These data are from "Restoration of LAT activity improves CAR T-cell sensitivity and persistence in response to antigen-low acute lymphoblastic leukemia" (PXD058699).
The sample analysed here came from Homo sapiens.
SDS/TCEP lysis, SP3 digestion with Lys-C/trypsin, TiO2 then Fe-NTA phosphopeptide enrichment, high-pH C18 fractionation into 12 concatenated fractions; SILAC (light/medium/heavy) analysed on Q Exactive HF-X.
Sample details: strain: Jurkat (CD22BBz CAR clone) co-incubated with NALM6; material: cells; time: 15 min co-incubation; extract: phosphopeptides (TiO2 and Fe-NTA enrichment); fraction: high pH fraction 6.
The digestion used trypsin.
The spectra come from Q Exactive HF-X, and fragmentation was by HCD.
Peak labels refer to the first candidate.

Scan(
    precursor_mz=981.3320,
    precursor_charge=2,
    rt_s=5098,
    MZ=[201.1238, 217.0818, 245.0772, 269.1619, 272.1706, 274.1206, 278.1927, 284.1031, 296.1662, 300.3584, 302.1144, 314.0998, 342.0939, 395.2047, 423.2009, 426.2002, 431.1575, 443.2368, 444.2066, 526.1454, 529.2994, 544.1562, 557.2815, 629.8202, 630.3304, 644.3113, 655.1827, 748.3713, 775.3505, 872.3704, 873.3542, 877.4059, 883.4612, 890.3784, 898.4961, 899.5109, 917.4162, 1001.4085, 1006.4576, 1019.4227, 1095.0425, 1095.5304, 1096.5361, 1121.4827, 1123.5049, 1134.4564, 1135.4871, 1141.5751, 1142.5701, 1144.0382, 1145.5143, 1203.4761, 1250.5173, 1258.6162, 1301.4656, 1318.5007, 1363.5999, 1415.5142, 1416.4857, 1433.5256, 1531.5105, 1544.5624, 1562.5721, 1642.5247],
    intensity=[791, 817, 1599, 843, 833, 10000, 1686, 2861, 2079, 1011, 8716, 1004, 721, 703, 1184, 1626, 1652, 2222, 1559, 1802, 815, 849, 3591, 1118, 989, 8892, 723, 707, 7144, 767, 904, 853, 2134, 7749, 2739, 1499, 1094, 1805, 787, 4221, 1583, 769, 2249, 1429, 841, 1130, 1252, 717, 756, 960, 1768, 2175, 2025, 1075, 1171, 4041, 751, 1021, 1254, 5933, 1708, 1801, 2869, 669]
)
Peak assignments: internal ED-CO = 217.0818, internal ED = 245.0772, a2 = 274.1206, b2-H2O = 284.1031, y2 = 296.1662, b2 = 302.1144, b3 = 431.1575, y3 = 443.2368, y4 = 557.2815, y5 = 644.3113, y6 = 775.3505, y7-H2O = 872.3704, y7-NH3 = 873.3542, y7 = 890.3784, y8-H2O = 1001.4085, y8 = 1019.4227, y9 = 1134.4564, y10-H3PO4 = 1203.4761, y10 = 1301.4656, y11-H3PO4 = 1318.5007, y11 = 1416.4857, y12-H3PO4 = 1433.5256, y12 = 1531.5105, y13-H3PO4 = 1562.5721, y13-H2O = 1642.5247
Leading candidate: DWEDDS(ph)DEDMSNFDR(+6) (prob. 99%)
Modifications: phosphorylation on S6 and a heavy SILAC label on R15
Chemical formula: C69[13C]6H103N20O38PS
Monoisotopic mass: 1960.6402 Da
Precursor mass error: +4.7 ppm
Intensity explained: 65%
Protein match: Prostaglandin E synthase 3 (PTGES3, Q15185)
Protein positions: 108-122
Taxon: Homo sapiens
Neutral mass: 1960.649 Da
Order taken from the database: D1-W2, D14-R15